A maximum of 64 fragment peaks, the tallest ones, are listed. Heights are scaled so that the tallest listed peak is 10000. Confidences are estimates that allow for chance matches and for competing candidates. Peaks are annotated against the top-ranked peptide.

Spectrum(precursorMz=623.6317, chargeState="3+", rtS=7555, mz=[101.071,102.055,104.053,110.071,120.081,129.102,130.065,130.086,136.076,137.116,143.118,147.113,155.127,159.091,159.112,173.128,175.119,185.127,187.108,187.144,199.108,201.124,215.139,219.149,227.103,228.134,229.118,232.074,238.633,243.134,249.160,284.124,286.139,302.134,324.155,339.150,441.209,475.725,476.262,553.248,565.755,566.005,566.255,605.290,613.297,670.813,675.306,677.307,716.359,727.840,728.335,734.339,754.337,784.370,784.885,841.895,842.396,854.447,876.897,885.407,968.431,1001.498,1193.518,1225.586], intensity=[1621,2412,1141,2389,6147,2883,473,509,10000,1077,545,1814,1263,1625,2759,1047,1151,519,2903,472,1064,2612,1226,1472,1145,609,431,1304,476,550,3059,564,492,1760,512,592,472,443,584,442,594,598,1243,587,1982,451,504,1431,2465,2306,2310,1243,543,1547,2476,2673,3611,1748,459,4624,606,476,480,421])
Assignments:
m/z 147.113: y1 +K
m/z 854.447: y7
m/z 1225.586: y10 +GWQ
m/z 613.297: y10^2+
m/z 670.813: y11^2+ +N[+0.9840]
m/z 727.840: y12^2+ +N
m/z 784.370: y13^2+ +I
m/z 841.895: y14^2+ +D
m/z 885.407: y15^2+ +S
m/z 187.108: b2 +VS
m/z 302.134: b3 +D
m/z 129.102: y1-H2O
m/z 130.086: y1-NH3
m/z 876.897: y15-NH3^2+
m/z 284.124: b3-H2O
m/z 159.112: a2
m/z 101.071: imm Q
m/z 102.055: imm E
m/z 110.071: imm H
m/z 159.091: imm W
m/z 728.335: y12^2+ 13C
m/z 842.396: y14^2+ 13C
Proposed peptide: VSDINN[+0.9840]GWQHLEQAEK (prob. 98%)
PTMs: deamidation on N6 | Chemical formula: C80H121N23O29 | Monoisotopic mass: 1867.8701 Da | Matched intensity: 44% | Backbone bonds with an ion: 8 of 15 | Organism: Homo sapiens | Order taken from the database: G7-Q9, H10-E15

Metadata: The sample was obtained from Homo sapiens. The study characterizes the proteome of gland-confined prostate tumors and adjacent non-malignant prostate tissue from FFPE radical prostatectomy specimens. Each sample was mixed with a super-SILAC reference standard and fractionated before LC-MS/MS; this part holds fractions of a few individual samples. Experimental condition: material: FFPE prostate tissue; method: super-SILAC spike-in, SAX fractionation, Q Exactive. Fragmentation type: HCD.